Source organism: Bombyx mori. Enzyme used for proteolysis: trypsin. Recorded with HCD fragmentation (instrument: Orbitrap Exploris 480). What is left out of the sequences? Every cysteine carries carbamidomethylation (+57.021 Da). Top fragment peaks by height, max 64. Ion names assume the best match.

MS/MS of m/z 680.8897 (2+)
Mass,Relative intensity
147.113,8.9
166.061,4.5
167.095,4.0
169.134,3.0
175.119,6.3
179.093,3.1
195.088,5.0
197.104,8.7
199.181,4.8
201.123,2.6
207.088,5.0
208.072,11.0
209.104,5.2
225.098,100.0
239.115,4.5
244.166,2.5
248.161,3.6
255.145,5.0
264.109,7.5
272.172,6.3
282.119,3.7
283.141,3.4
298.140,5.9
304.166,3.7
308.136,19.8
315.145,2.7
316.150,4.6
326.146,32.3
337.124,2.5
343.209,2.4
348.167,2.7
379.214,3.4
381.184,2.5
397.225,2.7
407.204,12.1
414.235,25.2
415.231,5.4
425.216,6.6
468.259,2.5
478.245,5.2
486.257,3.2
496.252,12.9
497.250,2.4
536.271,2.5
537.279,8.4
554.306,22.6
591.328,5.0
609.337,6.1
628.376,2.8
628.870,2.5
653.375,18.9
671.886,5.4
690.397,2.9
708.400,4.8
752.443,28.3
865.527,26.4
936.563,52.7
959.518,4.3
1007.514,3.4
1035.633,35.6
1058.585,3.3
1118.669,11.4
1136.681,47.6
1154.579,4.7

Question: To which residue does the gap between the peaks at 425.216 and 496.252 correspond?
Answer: Here the gap is 71.036, a match for alanine (A) with its residue mass of 71.037.

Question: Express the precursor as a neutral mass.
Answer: 1359.765 Da, obtained as 2 × (m/z − 1.00728).

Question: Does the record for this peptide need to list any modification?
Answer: Modifications to report: none.

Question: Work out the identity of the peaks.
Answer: 175.119 is y1, 272.172 is y2, 343.209 is y3, 554.306 is y5, 653.375 is y6, 752.443 is y7, 865.527 is y8, 936.563 is y9, 1035.633 is y10, 1136.681 is y11, 225.098 is b2, 326.146 is b3, 425.216 is b4, 496.252 is b5, 609.337 is b6, 708.400 is b7, 255.145 is y2-NH3, 537.279 is y5-NH3, 1118.669 is y11-H2O, 207.088 is b2-H2O, 308.136 is b3-H2O, 407.204 is b4-H2O, 478.245 is b5-H2O, 591.328 is b6-H2O, 690.397 is b7-H2O, 197.104 is a2, 468.259 is a5, 671.886 is precursor-H2O++, 201.123 is internal TV, 239.115 is internal HT, 283.141 is internal PNA

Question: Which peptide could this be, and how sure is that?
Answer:
* SHTVALVVPNAPR (prob. 0.99)

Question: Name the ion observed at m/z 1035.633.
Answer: m/z 1035.633: y10, the last 10 residues (VALVVPNAPR), charge 1+.

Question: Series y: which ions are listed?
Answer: y1, y2, y3, y5, y6, y7, y8, y9, y10 and y11.

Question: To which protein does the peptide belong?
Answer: long-chain-fatty-acid--CoA ligase (A0A8R2DK44), residues 629 to 641 (shared; other genes: 3).

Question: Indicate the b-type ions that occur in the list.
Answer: b2, b3, b4, b5, b6 and b7.